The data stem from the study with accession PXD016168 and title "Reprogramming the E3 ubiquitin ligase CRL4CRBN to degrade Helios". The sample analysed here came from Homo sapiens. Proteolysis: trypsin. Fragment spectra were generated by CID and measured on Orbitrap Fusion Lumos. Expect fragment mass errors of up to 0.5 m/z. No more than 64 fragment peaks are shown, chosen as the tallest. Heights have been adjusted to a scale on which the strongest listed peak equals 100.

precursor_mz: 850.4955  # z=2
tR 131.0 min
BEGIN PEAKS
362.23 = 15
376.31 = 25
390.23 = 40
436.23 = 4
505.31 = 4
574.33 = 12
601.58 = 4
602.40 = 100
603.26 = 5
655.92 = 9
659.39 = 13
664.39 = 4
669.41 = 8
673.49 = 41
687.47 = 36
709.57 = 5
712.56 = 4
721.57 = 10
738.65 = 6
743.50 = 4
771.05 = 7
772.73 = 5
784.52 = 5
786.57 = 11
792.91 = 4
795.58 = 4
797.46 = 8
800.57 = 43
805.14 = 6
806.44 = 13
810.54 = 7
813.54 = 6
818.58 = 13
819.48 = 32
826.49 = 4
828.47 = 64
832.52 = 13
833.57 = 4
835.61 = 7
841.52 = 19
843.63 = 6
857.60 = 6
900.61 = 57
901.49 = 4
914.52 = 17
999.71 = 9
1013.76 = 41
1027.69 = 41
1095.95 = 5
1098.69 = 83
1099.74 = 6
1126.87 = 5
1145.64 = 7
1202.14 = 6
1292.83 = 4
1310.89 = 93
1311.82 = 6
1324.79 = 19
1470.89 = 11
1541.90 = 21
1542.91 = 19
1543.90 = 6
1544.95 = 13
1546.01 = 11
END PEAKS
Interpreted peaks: 362.23: a1, 376.31: y1, 390.23: b1, 505.31: y2, 574.33: b3, 602.40: y3, 603.26: y3 13C, 655.92: y11++, 659.39: a4, 669.41: b4-H2O, 673.49: y4, 687.47: b4, 786.57: y5, 800.57: b5, 826.49: y6-NH3, 841.52: precursor-H2O++, 843.63: y6, 857.60: b6, 900.61: y7, 901.49: y7 13C, 914.52: b7, 999.71: a8, 1013.76: y8, 1027.69: b8, 1098.69: b9, 1099.74: b9 13C, 1126.87: y9, 1292.83: y11-H2O, 1310.89: y11, 1311.82: y11 13C, 1324.79: b11
Proposed sequence: [+229.1629]-C[+57.0215]PSILGGLAPEK[+229.1629], confident
Molecular formula: C70[13C]8H132N16[15N]2O21S; Calculated mass: 1698.9744 Da; Mass error: +1.2 ppm; Explained intensity: 70%; Bond coverage: 10 of 11; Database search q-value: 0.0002; From protein: CCR4-NOT transcription complex subunit 1 (CNOT1, A5YKK6); Protein positions: 624-635; Species: Homo sapiens; Neutral mass: 1698.976 Da; Order taken from the database: P2-S3